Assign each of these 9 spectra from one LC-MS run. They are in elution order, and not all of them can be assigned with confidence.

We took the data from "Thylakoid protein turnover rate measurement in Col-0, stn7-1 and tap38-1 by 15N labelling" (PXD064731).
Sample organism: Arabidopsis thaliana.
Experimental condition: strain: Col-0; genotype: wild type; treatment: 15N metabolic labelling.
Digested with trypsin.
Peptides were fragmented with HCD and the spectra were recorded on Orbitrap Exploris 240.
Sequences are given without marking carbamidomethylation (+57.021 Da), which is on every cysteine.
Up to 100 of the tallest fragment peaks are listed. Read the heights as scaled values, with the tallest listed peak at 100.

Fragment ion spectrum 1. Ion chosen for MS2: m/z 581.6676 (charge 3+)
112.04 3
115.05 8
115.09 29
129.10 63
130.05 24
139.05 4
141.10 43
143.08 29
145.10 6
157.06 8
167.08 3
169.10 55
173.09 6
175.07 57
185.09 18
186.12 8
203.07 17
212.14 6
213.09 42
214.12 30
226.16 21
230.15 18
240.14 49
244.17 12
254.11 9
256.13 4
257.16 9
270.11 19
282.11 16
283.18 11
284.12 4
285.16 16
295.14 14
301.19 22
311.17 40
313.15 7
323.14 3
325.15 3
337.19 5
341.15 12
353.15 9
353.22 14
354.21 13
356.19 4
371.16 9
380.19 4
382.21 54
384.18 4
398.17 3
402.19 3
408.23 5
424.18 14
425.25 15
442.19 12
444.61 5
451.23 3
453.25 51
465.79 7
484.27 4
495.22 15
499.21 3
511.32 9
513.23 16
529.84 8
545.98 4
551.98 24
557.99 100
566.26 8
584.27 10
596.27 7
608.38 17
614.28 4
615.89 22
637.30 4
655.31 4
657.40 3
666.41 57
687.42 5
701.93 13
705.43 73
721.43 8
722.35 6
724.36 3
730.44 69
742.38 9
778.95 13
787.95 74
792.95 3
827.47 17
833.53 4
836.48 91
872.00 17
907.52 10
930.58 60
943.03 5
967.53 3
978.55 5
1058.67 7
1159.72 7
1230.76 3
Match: APDGATATKPKPPPIGPK
Assignment confidence: firm, 99%
Fragment annotation:
- y2, 244.17
- y3, 301.19
- y5, 511.32
- y6, 608.38
- y7, 705.43
- y7++, 353.22
- y8, 833.53
- y9, 930.58
- y9++, 465.79
- y10, 1058.67
- y10++, 529.84
- y11, 1159.72
- y12, 1230.76
- y12++, 615.89
- y13++, 666.41
- y14++, 701.93
- y15++, 730.44
- y16++, 787.95
- y17++, 836.48
- y17+++, 557.99
- b2, 169.10
- b3, 284.12
- b4, 341.15
- b6, 513.23
- b7, 584.27
- y1-H2O, 129.10
- y2-H2O, 226.16
- y3-H2O, 283.18
- y13-H2O++, 657.40
- y15-H2O++, 721.43
- y16-H2O++, 778.95
- y17-H2O++, 827.47
- b4-H2O, 323.14
- b6-H2O, 495.22
- b7-H2O, 566.26
- a2, 141.10
- a3, 256.13
- a4, 313.15
- p++, 872.00
- internal AT-CO, 145.10
- internal AT, 173.09
- internal PD-CO, 185.09
- internal TK-H2O, 212.14
- internal PD, 213.09
- internal TK, 230.15
- internal PDG, 270.11
- internal PDGAT, 442.19

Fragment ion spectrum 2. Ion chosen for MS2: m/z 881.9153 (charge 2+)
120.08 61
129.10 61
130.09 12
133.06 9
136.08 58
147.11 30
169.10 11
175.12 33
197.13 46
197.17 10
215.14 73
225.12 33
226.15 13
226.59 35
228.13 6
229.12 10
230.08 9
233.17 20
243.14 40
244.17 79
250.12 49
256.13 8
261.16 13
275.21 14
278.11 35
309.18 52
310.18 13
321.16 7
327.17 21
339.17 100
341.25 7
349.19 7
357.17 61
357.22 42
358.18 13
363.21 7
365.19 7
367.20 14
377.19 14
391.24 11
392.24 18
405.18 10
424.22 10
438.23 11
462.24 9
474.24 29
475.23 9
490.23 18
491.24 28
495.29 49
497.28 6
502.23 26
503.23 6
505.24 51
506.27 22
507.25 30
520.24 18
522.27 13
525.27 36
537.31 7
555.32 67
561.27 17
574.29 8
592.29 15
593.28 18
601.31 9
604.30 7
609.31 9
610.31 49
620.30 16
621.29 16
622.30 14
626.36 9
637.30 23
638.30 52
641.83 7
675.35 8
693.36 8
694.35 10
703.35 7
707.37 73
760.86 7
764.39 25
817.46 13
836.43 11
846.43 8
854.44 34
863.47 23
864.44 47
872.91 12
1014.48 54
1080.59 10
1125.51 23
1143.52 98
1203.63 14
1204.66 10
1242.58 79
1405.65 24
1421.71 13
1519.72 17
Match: ELNYVECFPDGYKK with an M+1 precursor
Assignment confidence: firm, 99%
Fragment annotation:
- y1, 147.11
- y2, 275.21
- y4, 495.29
- y6, 707.37
- y7, 854.44
- y8, 1014.48
- y9, 1143.52
- y10, 1242.58
- y11, 1405.65
- b2, 243.14
- b4, 520.24
- y1-H2O, 129.10
- y1-NH3, 130.09
- y7-H2O, 836.43
- y9-H2O, 1125.51
- b2-H2O, 225.12
- b3-H2O, 339.17
- b4-H2O, 502.23
- a2, 215.14
- internal PDGYK, 561.27
- imm. F, 120.08
- imm. Y, 136.08

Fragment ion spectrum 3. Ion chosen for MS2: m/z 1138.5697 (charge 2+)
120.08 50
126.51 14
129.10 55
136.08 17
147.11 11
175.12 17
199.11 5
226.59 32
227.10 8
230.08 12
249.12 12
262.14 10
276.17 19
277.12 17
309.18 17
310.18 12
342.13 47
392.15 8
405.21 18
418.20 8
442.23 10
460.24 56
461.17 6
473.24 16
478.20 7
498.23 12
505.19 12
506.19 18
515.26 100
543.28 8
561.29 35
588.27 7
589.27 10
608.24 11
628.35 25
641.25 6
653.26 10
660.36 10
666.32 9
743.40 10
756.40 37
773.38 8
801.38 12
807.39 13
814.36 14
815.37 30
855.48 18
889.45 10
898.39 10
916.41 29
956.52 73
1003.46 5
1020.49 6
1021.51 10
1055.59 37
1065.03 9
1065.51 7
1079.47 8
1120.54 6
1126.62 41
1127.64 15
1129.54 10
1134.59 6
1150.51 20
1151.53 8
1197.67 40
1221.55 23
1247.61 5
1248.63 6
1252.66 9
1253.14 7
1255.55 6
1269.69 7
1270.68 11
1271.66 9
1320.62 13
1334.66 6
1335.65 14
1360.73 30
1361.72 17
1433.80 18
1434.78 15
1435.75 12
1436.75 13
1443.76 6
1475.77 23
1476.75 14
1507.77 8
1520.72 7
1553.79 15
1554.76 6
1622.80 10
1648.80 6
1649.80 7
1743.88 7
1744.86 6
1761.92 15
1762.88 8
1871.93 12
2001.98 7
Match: FKEED(-18.01)GIDYAAVTVQLPGGER
Assignment confidence: good, 85%
Fragment annotation:
- y1, 175.12
- y4, 418.20
- y5, 515.26
- y6, 628.35
- y7, 756.40
- y8, 855.48
- y9, 956.52
- y10, 1055.59
- y11, 1126.62
- y12, 1197.67
- y13, 1360.73
- y14, 1475.77
- y18, 1871.93
- y20++, 1065.03
- b2, 276.17
- b3, 405.21
- b7, 801.38
- b8, 916.41
- b9, 1079.47
- b10, 1150.51
- b11, 1221.55
- b12, 1320.62
- b14, 1520.72
- b15, 1648.80
- y5-NH3, 498.23
- b8-H2O, 898.39
- b16-H2O, 1743.88
- b16-NH3, 1744.86
- a7, 773.38
- imm. F, 120.08
- imm. Y, 136.08
- b15 isotope, 1649.80

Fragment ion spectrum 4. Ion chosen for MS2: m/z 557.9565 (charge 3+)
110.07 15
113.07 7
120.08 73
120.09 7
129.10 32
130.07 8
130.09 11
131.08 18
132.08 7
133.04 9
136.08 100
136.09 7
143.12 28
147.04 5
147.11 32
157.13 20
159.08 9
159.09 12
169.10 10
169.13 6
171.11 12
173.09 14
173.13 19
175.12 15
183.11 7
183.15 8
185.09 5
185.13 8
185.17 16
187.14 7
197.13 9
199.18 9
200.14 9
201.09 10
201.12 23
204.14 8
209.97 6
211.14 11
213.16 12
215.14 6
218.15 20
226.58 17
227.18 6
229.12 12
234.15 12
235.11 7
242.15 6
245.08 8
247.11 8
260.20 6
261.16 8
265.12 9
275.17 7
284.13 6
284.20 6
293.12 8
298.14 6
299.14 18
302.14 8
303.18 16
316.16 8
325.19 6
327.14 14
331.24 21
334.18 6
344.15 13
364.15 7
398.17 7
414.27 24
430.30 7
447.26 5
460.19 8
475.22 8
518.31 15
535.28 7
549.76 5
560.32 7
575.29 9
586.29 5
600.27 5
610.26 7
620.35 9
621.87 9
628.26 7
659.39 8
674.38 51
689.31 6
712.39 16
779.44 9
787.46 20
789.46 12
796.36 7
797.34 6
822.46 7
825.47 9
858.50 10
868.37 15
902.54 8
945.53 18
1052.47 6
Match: YYAETVSALN(+0.98)EVLAK
Assignment confidence: firm, 98%
Fragment annotation:
- y1, 147.11
- y2, 218.15
- y3, 331.24
- y4, 430.30
- y6, 674.38
- y7, 787.46
- y8, 858.50
- y9, 945.53
- b2, 327.14
- b3, 398.17
- b5, 628.26
- y1-H2O, 129.10
- y1-NH3, 130.09
- y2-H2O, 200.14
- y2-NH3, 201.12
- b5-H2O, 610.26
- b7-H2O, 796.36
- a2, 299.14
- a5, 600.27
- internal AET-H2O, 284.13
- internal VLA, 284.20
- internal AET, 302.14
- internal N(+0.98)EV, 344.15
- internal YAE, 364.15
- imm. Y, 136.08

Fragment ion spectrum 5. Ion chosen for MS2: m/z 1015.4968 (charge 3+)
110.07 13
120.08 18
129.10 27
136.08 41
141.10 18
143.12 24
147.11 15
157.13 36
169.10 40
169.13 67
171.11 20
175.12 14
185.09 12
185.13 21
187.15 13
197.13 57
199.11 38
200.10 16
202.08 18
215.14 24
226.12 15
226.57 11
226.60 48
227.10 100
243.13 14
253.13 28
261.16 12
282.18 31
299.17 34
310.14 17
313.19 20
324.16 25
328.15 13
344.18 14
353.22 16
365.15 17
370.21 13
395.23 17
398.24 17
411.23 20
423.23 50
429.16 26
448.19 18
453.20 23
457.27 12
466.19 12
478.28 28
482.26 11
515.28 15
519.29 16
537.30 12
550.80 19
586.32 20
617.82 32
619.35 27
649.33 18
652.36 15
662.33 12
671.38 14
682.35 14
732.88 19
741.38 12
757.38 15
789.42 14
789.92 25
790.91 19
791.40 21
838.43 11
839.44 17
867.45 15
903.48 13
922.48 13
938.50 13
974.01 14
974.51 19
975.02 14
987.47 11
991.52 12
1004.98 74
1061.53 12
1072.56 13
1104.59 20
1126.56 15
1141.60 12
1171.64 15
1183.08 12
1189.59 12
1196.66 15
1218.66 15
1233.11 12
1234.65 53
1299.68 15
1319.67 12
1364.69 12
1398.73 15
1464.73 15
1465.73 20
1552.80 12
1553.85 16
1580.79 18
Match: NSYTLTIEIPESDPFFGDKLDIAESNK with an M+1 precursor
Assignment confidence: good, 90%
Fragment annotation:
- y1, 147.11
- y2, 261.16
- y11, 1189.59
- y14, 1580.79
- y14++, 790.91
- y18++, 1004.98
- y19++, 1061.53
- y22++, 1233.11
- b2, 202.08
- b3, 365.15
- b4, 466.19
- y1-H2O, 129.10
- y12-NH3, 1319.67
- y13-H2O, 1465.73
- b4-H2O, 448.19
- b6-H2O, 662.33
- b21-H2O++, 1183.08
- imm. F, 120.08
- imm. Y, 136.08

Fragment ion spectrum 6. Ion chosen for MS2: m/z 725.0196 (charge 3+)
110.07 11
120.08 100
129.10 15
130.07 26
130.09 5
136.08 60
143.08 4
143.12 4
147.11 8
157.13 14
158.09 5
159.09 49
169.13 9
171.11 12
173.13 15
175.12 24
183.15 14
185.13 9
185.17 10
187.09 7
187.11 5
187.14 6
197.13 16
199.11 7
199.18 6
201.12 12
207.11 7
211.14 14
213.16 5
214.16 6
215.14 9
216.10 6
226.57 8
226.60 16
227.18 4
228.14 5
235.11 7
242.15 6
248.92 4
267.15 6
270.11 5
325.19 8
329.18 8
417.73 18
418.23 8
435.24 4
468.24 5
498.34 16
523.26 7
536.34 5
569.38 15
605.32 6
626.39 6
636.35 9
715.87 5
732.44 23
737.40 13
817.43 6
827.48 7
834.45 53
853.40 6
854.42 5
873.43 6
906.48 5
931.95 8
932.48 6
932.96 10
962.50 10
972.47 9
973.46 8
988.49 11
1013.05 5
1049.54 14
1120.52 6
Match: VTSFAMGGWWSGAPTLSFNR with an M+1 precursor
Assignment confidence: good, 90%
Fragment annotation:
- y1, 175.12
- y4, 523.26
- y5, 636.35
- y6, 737.40
- y7, 834.45
- y7++, 417.73
- y9, 962.50
- y10, 1049.54
- b2, 201.12
- y1-NH3, 158.09
- a2, 173.13
- internal SGA, 216.10
- imm. F, 120.08
- imm. W, 159.09

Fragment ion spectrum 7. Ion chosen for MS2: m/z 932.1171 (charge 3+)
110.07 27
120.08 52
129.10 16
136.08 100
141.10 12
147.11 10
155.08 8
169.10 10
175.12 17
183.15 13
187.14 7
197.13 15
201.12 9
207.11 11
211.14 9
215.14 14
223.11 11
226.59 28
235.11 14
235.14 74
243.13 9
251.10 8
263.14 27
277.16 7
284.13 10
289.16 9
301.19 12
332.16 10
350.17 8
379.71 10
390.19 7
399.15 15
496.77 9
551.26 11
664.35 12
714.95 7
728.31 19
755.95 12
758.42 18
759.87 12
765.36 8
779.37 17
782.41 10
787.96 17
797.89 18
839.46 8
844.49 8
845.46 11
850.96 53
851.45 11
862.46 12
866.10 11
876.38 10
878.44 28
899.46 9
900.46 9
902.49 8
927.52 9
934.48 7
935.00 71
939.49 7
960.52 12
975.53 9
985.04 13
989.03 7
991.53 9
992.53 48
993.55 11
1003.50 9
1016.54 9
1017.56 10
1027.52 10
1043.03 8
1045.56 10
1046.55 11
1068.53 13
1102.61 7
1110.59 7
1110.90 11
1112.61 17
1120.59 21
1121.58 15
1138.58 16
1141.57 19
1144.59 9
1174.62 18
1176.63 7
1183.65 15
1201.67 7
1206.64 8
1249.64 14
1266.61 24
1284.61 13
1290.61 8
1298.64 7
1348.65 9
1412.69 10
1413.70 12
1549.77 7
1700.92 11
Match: VYSYFQ(+0.98)ELVDHYEGAPLTEYTLR
Assignment confidence: good, 90%
Fragment annotation:
- y1, 175.12
- y6, 782.41
- y8++, 496.77
- y10, 1120.59
- y11, 1249.64
- y12, 1412.69
- y13, 1549.77
- y17++, 1003.50
- y19++, 1141.57
- y21++, 1266.61
- b2, 263.14
- b3, 350.17
- y9-H2O, 1045.56
- y9-NH3, 1046.55
- b3-H2O, 332.16
- a2, 235.14
- imm. H, 110.07
- imm. F, 120.08
- imm. Y, 136.08
- y12 isotope, 1413.70

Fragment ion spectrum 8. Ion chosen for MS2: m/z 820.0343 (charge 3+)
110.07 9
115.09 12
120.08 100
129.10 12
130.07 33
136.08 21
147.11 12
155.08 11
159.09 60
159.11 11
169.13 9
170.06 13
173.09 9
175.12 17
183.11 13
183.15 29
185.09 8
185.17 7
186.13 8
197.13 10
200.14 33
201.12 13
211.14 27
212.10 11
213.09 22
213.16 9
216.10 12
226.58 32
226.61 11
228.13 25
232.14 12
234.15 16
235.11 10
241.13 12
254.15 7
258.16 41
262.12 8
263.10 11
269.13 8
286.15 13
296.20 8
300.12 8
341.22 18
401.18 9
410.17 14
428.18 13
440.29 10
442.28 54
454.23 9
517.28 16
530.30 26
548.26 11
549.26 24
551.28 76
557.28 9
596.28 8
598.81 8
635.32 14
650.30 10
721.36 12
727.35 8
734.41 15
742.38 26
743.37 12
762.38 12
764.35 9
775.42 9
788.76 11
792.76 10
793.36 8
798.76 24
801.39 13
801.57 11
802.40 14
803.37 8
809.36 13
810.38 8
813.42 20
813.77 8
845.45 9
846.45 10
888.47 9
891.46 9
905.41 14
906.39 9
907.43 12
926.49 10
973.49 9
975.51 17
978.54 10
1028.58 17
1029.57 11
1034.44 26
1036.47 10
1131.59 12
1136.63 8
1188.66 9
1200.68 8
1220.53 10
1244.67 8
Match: WVDFFNPDSQSVEWATPW(+31.99)SK
Assignment confidence: fair, 70%
Fragment annotation:
- y1, 147.11
- y2, 234.15
- y3++, 226.61
- y4, 549.26
- y5, 650.30
- y6, 721.36
- y7, 907.43
- y8, 1036.47
- b2, 286.15
- b3, 401.18
- b4, 548.26
- b6, 809.36
- y1-H2O, 129.10
- a2, 258.16
- internal PDS, 300.12
- internal DFF, 410.17
- internal PDSQ, 428.18
- imm. F, 120.08
- imm. W, 159.09

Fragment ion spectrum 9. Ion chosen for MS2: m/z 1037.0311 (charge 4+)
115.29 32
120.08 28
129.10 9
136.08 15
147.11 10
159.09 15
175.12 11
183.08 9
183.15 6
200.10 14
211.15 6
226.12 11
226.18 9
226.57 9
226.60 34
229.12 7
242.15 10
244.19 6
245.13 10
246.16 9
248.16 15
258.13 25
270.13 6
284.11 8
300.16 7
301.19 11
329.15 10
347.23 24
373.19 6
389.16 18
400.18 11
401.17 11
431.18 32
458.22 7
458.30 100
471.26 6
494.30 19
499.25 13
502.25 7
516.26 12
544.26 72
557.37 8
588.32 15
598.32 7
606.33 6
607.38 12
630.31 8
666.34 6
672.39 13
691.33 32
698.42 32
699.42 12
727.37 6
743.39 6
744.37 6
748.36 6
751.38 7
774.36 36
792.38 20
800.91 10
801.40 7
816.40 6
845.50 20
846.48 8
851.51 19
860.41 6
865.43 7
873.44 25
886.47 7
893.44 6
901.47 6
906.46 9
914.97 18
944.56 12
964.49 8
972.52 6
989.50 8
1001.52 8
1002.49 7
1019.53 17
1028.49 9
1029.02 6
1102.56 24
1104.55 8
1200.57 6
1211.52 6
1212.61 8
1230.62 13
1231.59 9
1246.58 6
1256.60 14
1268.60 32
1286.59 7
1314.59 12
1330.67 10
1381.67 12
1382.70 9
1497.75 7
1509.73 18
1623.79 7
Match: AQEAVVN(+0.98)GRPFSETLVEVLYNINEQLQTDDVDVPLTK
Assignment confidence: fair, 75%
Fragment annotation:
- y1, 147.11
- y2, 248.16
- y4, 458.30
- y5, 557.37
- y6, 672.39
- y9, 1001.52
- y10, 1102.56
- y11, 1230.62
- b2, 200.10
- b3, 329.15
- b4, 400.18
- b5, 499.25
- b6, 598.32
- b14++, 744.37
- b15++, 800.91
- b17++, 914.97
- b18++, 964.49
- y1-H2O, 129.10
- y11-H2O, 1212.61
- y13-H2O++, 727.37
- b2-NH3, 183.08
- b15-NH3++, 792.38
- b17-NH3++, 906.46
- a5, 471.26
- internal EAV, 300.16
- internal TDDV, 431.18
- imm. F, 120.08
- imm. Y, 136.08